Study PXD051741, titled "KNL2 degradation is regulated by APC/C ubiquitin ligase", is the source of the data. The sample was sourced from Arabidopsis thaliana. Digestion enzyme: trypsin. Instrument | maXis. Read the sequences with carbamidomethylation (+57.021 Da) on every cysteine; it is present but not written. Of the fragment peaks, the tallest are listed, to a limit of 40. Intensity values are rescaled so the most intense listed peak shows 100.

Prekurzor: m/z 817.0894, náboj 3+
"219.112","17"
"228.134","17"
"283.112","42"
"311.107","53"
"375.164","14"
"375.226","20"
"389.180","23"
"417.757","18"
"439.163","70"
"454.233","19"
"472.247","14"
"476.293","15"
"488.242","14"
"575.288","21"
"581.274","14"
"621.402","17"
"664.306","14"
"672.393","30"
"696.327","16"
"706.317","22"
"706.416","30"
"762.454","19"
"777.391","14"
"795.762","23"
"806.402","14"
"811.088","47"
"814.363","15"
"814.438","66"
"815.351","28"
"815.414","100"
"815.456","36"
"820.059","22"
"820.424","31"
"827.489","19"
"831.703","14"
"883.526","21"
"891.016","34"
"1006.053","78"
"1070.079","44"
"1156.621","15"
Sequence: M[+15.9949]YQTEQELGTEIKPIPSLIDK
Match probability: 90%
Modified residues: oxidation on M1 | Chemical formula: C108H177N25O37S | Error: +0.2 ppm | Bond coverage: 6 of 20 | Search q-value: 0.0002
Fragment matches: a2 283.11, b2 311.11, b3-CH4SO 375.16, y3 375.23, b3 439.16, internal PIPSLI 621.40, y6 672.39, y14(2+) 762.45, prec-CH4SO(3+) 795.76, prec-H2O(3+) 811.09, y16(2+) 891.02, y18(2+) 1006.05, y19(2+) 1070.08